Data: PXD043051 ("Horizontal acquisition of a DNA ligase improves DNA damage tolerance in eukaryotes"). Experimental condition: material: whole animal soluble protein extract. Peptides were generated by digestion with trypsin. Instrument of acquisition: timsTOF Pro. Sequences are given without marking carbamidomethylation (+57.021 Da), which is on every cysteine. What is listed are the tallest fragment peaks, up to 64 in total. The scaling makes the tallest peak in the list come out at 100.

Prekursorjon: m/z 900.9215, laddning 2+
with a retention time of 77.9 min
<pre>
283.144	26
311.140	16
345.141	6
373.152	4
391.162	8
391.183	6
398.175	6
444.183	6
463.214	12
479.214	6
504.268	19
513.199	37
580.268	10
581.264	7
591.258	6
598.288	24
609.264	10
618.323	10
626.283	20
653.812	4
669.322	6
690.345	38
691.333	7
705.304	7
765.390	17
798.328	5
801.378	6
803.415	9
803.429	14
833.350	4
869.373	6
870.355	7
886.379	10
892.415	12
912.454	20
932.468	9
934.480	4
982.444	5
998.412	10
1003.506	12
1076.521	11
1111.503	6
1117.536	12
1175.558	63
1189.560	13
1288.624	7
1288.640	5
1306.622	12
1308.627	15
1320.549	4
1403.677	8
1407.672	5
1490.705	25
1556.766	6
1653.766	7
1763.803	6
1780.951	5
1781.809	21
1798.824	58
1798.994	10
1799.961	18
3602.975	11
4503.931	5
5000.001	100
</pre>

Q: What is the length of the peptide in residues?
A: 15 residues in total.

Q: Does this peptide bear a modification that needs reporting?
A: Negative.

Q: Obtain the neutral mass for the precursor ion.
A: 1799.828 Da, obtained as 2 × (m/z − 1.00728).

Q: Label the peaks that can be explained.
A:
mz,ion
283.144,a2
311.140,b2
391.183,y3
398.175,b3
479.214,internal YSDI
504.268,y4
513.199,b4
598.288,a5
626.283,b5
690.345,y5
798.328,b7
803.429,y6
869.373,b8
892.415,precursor-NH3²⁺
932.468,y7
998.412,b9
1003.506,y8
1111.503,b10
1175.558,y10
1288.640,y11
1403.677,y12
1490.705,y13
1653.766,y14

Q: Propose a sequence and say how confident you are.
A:
1. FYSDIGDAELWIDEK [0.99]